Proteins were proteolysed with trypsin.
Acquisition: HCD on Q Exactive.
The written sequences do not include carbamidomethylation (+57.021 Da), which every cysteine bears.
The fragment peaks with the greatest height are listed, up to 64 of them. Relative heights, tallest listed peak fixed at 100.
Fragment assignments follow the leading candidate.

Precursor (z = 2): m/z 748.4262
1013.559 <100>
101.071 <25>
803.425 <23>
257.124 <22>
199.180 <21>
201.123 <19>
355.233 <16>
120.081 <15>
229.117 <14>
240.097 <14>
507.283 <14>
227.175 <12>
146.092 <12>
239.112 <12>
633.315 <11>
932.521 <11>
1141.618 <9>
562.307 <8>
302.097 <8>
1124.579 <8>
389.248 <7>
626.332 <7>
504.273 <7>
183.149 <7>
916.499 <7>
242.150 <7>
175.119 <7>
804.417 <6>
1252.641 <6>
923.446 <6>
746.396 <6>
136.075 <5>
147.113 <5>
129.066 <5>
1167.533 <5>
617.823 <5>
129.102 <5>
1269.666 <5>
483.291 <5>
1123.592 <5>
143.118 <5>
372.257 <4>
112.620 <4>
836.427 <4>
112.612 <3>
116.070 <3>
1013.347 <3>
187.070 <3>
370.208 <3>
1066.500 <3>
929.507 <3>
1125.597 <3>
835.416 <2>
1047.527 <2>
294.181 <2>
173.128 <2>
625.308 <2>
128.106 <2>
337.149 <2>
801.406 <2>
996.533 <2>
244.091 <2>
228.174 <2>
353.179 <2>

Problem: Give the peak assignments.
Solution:
| m/z | ion |
|---|---|
| 101.071 | Q immonium |
| 175.119 | y(1) |
| 199.180 | a(2) |
| 201.123 | internal DL-CO |
| 227.175 | b(2) |
| 229.117 | internal DL |
| 242.150 | internal LQ |
| 257.124 | internal QQ |
| 355.233 | b(3) |
| 370.208 | internal LQQ |
| 389.248 | y(3) |
| 483.291 | b(4) |
| 504.273 | y(4) |
| 507.283 | y(9)^2 |
| 562.307 | y(10)-H2O^2 |
| 626.332 | y(11)-H2O^2 |
| 633.315 | y(5) |
| 746.396 | y(6) |
| 803.425 | y(7) |
| 916.499 | y(8) |
| 996.533 | y(9)-NH3 |
| 1013.559 | y(9) |
| 1123.592 | y(10)-H2O |
| 1124.579 | y(10)-NH3 |
| 1141.618 | y(10) |
| 1252.641 | y(11)-NH3 |
| 1269.666 | y(11) |

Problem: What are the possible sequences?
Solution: LLQQPLGIEDLTR (confidence 99%)

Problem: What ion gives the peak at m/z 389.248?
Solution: The ion at m/z 389.248 is y(3), corresponding to the last 3 residues (LTR), charge 1+.